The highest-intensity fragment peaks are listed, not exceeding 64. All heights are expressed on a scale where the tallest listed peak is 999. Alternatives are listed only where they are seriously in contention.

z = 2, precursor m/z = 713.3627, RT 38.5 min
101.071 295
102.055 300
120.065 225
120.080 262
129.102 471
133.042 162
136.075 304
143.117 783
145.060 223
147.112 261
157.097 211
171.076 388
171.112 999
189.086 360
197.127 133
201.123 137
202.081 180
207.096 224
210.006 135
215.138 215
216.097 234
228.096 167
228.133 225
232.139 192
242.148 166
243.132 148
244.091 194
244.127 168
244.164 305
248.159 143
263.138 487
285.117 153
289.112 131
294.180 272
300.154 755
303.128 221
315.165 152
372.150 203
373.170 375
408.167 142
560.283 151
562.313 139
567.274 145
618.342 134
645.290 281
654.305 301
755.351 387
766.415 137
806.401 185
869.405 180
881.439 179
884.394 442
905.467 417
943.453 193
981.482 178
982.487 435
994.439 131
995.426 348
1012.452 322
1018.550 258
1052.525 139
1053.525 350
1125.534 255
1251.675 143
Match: KDLYANTVLSGGST (strong)
PTMs: none; Chemical formula: C61H100N16O23; Calculated mass: 1424.7147 Da; Precursor error: -2.7 ppm; Matched intensity: 17%; Measured neutral mass: 1424.711 Da; Specificity: one end was not made by the enzyme; Order not shown by the fragments: K1-D2, L3-T7, S10-G12
Explained peaks: y1-H2O 102.055; y1 120.065; Y immonium 136.075; y2-H2O 189.086; y2 207.096; b2 244.127; y4-H2O 303.128; y5 408.167; b7 806.401; b8 905.467; b9 1018.550

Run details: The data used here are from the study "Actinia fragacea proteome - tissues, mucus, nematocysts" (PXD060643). Source organism: Actinia fragacea. Sample details: extract: SDT buffer protein extract, trypsin digest. Protease used: trypsin. Instrument: Q Exactive HF; fragmentation: HCD.